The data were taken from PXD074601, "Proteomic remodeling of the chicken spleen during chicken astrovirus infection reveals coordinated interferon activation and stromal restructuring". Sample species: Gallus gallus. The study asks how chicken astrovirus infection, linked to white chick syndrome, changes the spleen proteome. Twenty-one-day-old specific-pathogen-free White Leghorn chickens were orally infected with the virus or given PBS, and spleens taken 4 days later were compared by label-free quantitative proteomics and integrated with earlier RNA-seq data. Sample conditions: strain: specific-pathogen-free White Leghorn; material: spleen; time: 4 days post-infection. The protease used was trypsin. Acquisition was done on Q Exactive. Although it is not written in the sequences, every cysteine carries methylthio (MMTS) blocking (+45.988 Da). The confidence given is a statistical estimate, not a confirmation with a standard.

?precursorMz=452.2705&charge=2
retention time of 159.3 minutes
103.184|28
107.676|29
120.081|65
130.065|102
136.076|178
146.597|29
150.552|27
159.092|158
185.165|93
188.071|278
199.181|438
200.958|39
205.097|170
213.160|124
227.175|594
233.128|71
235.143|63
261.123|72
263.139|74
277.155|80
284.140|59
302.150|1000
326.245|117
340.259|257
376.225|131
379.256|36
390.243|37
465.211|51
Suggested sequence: LLIVYPW
Probability correct: 98%
Mods: none | Theoretical neutral mass: 902.5266 Da | Matched intensity: 83% | Backbone bonds with an ion: 5 of 6 | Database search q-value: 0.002 | Specificity: one end was not made by the enzyme | Stretches of unproven order: none
Peaks accounted for: y2 302.150 | b2 227.175 | a2 199.181 | b3 340.259 | immonium Y 136.076 | y1 205.097 | immonium W 159.092 | int. IVY 376.225 | int. IV 213.160 | int. LIV 326.245 | int. IV-CO 185.165 | int. VY 263.139 | int. YP 261.123 | int. YP-CO 233.128 | int. VY-CO 235.143 | y2-H2O 284.140 | y3 465.211